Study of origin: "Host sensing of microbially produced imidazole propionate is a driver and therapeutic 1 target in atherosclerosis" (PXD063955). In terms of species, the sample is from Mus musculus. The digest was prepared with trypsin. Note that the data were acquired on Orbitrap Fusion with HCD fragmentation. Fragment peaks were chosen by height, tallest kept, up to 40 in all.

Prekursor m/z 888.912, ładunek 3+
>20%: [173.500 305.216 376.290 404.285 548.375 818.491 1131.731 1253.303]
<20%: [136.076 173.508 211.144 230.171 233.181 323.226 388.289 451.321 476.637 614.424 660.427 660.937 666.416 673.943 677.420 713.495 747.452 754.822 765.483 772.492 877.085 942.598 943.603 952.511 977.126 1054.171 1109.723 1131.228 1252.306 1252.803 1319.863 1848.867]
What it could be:
1. (+304.21)-VPLVAEK(+304.21)PLK(+304.21)EPK(+304.21): 0.99
PTMs: a TMTpro tag on the N-terminus, a TMTpro tag on K7, a TMTpro tag on K10 and a TMTpro tag on K13 | Molecular formula: C100[13C]28H218N20[15N]8O30 | Backbone bonds with an ion: 8 of 12 | From protein: Glycine--tRNA ligase (Gars1, Q9CZD3) | Protein positions: 468-480 | Observed mass: 2663.714 Da | Order taken from the database: P2-L3, A5-K7, P8-L9
Ion assignments: cleaved tag = 305.216; a1 = 376.290; b1 = 404.285; y1 = 451.321; y2 = 548.375; b3 = 614.424; y6++ = 660.427; y3 = 677.420; b4 = 713.495; internal EK(+304.21)PL = 772.492; internal PLVAEK(+304.21) = 942.598; internal PLVAEK(+304.21) 13C = 943.603; y4 = 1109.723; y12++ = 1131.228; y6 = 1319.863